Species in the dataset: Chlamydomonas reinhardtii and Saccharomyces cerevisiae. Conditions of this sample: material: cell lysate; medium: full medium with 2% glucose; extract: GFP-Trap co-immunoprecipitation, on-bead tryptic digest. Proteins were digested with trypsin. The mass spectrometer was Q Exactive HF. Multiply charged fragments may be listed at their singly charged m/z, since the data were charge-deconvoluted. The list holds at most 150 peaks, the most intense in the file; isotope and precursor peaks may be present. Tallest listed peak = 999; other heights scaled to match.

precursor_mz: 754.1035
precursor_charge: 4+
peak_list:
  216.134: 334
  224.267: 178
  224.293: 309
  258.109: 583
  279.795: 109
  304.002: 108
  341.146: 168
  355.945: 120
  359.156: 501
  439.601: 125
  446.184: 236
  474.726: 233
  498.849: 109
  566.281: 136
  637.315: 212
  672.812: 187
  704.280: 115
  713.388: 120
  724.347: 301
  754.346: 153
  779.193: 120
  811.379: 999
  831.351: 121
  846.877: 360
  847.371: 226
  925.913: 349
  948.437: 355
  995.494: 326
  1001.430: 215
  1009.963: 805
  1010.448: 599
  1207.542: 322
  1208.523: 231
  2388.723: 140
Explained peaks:
ion	m/z
y(2)-H2O	216.134
b(3)-H2O	258.109
b(4)-H2O	359.156
b(5)-H2O	446.184
y(10)^2	474.726
y(6)	566.281
y(7)	637.315
y(14)^2	672.812
y(8)	724.347
y(9)	811.379
y(18)^2	846.877
y(20)^2	925.913
y(10)	948.437
b(10)	995.494
y(22)-NH3^2	1001.430
y(22)^2	1009.963
y(13)	1207.542
Proposed peptide: SSTTSSTSKKPASASSSSHGTTHSSASSTGSK [90%]
Molecular formula: C117H197N39O54
Calculated monoisotopic mass: 3012.3868 Da
Mass error: -0.6 ppm
Bond coverage: 10 of 31
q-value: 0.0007
From protein: Serine/threonine-protein phosphatase 2A 56 kDa regulatory subunit delta isoform (RTS1, P38903)
Protein positions: 34-65
Species: Saccharomyces cerevisiae
Precursor neutral mass: 3012.385 Da
Residues whose order the peaks leave open: S1-K10, P11-A12, S13-A14, G20-T22, S27-K32